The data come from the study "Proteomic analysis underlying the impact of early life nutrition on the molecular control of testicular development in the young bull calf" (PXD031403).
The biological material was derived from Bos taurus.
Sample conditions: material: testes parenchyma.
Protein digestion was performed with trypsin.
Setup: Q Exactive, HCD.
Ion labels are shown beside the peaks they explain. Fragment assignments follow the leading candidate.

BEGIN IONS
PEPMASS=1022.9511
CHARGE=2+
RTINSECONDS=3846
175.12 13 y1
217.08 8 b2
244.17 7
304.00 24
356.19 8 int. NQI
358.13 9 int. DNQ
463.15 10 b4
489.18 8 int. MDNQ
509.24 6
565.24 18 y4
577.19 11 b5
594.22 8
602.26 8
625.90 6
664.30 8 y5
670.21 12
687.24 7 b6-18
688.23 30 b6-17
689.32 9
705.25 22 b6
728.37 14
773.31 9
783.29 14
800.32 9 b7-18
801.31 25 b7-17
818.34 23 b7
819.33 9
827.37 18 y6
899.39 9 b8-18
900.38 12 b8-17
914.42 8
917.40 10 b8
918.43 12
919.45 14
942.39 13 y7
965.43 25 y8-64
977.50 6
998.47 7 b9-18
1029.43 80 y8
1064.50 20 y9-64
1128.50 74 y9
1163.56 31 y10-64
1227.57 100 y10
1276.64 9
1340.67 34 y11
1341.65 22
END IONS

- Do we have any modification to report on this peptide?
  Yes. Reportable: oxidation on M15.

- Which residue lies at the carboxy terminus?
  Arginine [R].

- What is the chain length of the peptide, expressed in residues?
  Its length is 17 residues.

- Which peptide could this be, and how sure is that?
  TDMDNQIVVSDYVQM[+15.9949]DR
Posterior probability: 99%

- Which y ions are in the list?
  y1, y4, y5, y6, y7, y8, y9, y10 and y11.

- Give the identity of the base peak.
  For m/z 1227.57, the assignment is y10: the last 10 residues (VVSDYVQMDR), charge 1+.